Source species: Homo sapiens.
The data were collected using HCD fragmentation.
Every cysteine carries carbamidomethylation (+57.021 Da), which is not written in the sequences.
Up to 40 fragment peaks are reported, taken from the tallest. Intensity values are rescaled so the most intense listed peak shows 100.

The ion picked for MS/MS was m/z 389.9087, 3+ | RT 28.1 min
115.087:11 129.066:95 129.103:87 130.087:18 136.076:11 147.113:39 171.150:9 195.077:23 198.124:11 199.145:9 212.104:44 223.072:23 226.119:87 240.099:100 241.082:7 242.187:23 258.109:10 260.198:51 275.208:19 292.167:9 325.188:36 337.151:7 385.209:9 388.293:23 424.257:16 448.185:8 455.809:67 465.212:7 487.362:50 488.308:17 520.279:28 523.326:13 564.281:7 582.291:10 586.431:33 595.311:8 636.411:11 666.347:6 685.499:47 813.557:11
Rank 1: EQPQVVVLKK (99%)
Monoisotopic mass: 1166.7023 Da | Precursor error: +1.7 ppm | Explained intensity: 69% | Source protein: Uncharacterized protein KIAA1143 (KIAA1143, Q96AT1) | Residues: 55-64 | Taxon: Homo sapiens | Precursor neutral mass: 1166.704 Da | Order not shown by the fragments: E1-Q2
Explained peaks:
147.113 → y1
275.208 → y2
388.293 → y3
487.362 → y4
586.431 → y5
685.499 → y6
813.557 → y7
455.809 → y8^2
258.109 → b2
582.291 → b5
129.103 → y1-H2O
130.087 → y1-NH3
240.099 → b2-H2O
241.082 → b2-NH3
337.151 → b3-H2O
465.212 → b4-H2O
564.281 → b5-H2O
171.150 → VV-CO internal
198.124 → QP-CO internal
199.145 → VV internal
226.119 → QP internal
242.187 → LK internal
325.188 → PQV internal
424.257 → PQVV internal
523.326 → PQVVV internal
636.411 → PQVVVL internal